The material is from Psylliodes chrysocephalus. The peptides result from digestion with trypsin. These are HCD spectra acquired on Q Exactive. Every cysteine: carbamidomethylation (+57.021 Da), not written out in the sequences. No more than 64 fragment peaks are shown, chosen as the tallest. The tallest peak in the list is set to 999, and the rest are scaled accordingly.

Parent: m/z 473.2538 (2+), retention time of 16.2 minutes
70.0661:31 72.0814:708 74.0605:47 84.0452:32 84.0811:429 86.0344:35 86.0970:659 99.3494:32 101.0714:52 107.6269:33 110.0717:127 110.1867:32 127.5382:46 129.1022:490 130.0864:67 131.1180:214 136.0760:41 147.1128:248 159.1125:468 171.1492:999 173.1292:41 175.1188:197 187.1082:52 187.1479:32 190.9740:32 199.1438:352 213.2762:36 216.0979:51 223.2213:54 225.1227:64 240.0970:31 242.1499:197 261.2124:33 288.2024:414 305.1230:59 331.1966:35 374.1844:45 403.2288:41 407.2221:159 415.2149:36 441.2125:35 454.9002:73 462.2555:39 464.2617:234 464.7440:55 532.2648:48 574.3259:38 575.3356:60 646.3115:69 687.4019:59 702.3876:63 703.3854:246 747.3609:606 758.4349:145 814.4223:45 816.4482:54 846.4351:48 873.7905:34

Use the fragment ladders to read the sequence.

The precursor's neutral mass is 944.493 Da, given m/z 473.2538 and charge 2+.

For the y series, read from the C-terminus and start from water plus a proton (19.018):
y1 175.1188: +156.1010 = R
y2 288.2024: +113.0836 = L/I
y3 403.2288: +115.0264 = D
y5 646.3115: +243.0827 = possibly D + Q, or E + N, or G + W
y6 747.3609: +101.0494 = T
y7 846.4351: +99.0742 = V
The last y ion falls 99.07 short of MH+, which corresponds to V

Reading, N- to C-terminus: VVT{243.0827}DLR (unresolved stretches are given as masses). Read L as L or I.

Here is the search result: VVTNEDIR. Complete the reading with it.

NE weighs 243.086, for the gap of 243.0827.
The whole peptide comes to 944.493 Da, against 944.493 measured.

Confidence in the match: 0.99
Interpreted peaks: 72.08 -> immonium V; 74.06 -> immonium T; 84.05 -> immonium E-H2O; 86.10 -> immonium L/I; 171.15 -> a2; 175.12 -> y1; 199.14 -> b2; 216.10 -> TN internal; 288.20 -> y2; 374.18 -> y6^2; 403.23 -> y3; 464.74 -> precursor-NH3^2; 646.31 -> y5; 747.36 -> y6; 846.44 -> y7